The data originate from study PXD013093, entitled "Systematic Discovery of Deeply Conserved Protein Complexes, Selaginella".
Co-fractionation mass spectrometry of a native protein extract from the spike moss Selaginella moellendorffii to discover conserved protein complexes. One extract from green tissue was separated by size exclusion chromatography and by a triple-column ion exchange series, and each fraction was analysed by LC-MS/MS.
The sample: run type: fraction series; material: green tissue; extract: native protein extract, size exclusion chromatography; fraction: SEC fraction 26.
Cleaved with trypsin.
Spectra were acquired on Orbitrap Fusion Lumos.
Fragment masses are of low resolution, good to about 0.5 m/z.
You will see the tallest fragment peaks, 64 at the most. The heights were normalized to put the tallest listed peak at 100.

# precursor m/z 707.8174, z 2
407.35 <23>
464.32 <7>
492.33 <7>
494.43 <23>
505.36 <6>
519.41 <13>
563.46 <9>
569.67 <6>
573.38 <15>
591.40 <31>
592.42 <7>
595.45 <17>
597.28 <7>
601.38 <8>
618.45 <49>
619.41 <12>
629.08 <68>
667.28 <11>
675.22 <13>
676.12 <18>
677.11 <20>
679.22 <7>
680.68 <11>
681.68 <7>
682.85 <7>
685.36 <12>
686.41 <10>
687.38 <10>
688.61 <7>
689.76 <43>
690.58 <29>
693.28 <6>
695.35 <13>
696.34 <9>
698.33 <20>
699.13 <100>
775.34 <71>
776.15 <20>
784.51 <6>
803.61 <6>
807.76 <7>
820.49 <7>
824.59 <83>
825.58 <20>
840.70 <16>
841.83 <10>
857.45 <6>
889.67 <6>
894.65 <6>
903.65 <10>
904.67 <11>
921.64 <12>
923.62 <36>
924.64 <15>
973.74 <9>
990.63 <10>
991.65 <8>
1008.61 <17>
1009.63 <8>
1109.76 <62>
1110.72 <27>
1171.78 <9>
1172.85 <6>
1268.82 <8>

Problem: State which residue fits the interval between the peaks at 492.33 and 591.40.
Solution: The step is 99.07; valine (V) has residue mass 99.07 and matches it.

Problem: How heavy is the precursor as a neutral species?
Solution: A neutral mass of 1413.620 Da follows from (m/z − 1.00728) × 2.

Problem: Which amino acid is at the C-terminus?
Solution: Lysine (K).

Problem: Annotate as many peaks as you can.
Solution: 407.35 y3 +PYK, 494.43 y4 +S, 595.45 y5 +T, 824.59 y7 +ND, 923.62 y8 +V, 1109.76 y9 +W, 629.08 y10^2+ +M[Oxidation], 492.33 b4, 591.40 b5 +V, 820.49 b7 +ND, 921.64 b8 +T, 1008.61 b9 +S, 1268.82 b11 +PY, 573.38 b5-H2O, 990.63 b9-H2O, 464.32 a4, 563.46 a5, 699.13 parent-H2O^2+, 592.42 b5 isotope, 825.58 y7 isotope, 924.64 y8 isotope, 1009.63 b9 isotope, 1110.72 y9 isotope

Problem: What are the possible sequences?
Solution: GTM[Oxidation]WVNDTSPYK, high